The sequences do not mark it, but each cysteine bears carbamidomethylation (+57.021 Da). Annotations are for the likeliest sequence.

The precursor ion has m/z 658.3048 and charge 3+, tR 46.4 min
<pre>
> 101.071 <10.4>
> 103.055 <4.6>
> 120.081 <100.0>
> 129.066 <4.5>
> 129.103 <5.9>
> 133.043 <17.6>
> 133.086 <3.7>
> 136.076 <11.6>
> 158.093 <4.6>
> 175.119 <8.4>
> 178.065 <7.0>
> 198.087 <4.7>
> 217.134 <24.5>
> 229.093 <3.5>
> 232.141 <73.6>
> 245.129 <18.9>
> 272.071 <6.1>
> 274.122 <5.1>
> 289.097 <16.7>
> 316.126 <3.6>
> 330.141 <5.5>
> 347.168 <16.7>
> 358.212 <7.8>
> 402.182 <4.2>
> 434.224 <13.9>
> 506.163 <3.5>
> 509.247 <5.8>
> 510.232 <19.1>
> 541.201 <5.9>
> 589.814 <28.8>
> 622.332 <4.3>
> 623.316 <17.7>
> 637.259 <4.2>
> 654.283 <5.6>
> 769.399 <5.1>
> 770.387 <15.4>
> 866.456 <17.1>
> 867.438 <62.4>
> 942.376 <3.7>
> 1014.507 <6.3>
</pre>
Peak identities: 175.119 [y1]; 232.141 [y2]; 347.168 [y3]; 510.232 [y4]; 623.316 [y5]; 770.387 [y6]; 867.438 [y7]; 434.224 [y7(2+)]; 1014.507 [y8]; 229.093 [b3]; 316.126 [b4]; 158.093 [y1-17]; 330.141 [y3-17]; 541.201 [b7-17]; 654.283 [b8-17]; 942.376 [b10-17]; 129.066 [int(GA)]; 217.134 [int(FP-28)]; 245.129 [int(FP)]; 274.122 [int(LC)]; 289.097 [int(CQ)]; 358.212 [int(PFL)]; 402.182 [int(LCQ)]; 101.071 [imm(Q)]; 120.081 [imm(F)]; 133.043 [imm(C(cam))]; 136.076 [imm(Y)]
Interpretation: GGNSNGALCQFPFLYN(deam)GR, probability 99%
PTMs: deamidation on N16
Formula: C86H125N25O27S
Share of listed intensity explained: 83%

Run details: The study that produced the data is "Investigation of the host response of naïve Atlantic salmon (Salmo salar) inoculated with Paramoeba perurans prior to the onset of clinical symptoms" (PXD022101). Source organism: Salmo salar. Cleavage enzyme: trypsin. The measurements used Q Exactive as the mass spectrometer and HCD for fragmentation.